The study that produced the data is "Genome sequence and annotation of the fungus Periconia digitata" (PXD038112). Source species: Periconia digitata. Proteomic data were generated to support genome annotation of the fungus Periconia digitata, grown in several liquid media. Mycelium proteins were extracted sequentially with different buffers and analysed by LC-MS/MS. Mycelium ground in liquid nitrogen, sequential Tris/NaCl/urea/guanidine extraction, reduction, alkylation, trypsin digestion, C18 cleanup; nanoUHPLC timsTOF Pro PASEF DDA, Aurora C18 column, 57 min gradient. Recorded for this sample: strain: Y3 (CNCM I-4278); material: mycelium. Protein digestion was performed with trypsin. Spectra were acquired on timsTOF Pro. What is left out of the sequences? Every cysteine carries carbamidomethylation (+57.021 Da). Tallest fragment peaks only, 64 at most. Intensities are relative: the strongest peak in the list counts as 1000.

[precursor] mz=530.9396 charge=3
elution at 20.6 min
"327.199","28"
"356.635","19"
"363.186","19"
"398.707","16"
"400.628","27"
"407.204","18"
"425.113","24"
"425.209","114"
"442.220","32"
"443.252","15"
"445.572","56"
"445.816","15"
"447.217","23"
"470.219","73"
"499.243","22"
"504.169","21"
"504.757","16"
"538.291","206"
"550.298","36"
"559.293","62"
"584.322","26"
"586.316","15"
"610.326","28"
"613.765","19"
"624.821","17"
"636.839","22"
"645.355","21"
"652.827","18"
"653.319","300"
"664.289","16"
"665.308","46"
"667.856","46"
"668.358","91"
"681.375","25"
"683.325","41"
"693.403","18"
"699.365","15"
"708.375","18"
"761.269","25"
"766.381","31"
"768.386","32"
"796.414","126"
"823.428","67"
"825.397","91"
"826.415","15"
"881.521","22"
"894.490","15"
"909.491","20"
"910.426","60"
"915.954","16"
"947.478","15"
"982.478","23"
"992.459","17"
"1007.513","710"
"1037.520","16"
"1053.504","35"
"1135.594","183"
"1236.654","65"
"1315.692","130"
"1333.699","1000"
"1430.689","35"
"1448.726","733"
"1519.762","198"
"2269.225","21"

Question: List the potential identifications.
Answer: AADPTKPSGLDLYSR
Conf.: 99%

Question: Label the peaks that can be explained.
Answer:
1333.699  y12
1448.726  y13
1007.513  y9
653.319  y5
538.291  y4
1519.762  y14
1135.594  y10
1315.692  y12-18
425.209  y3
825.397  b9
470.219  internal-PSGLD
823.428  y7
1236.654  y11
559.293  y10-18(2+)
1430.689  y13-18
1053.504  b11
768.386  b8
610.326  y11-17(2+)
327.199  internal-PTK
447.217  y8-17(2+)
407.204  y3-18

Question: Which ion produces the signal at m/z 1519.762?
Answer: mz=1519.762; ion=y14; description=the last 14 residues (ADPTKPSGLDLYSR), charge 1+

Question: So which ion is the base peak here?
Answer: m/z 1333.699 = y12; the last 12 residues (PTKPSGLDLYSR), charge 1+.

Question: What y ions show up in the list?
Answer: y3, y4, y5, y7, y9, y10, y11, y12, y13 and y14.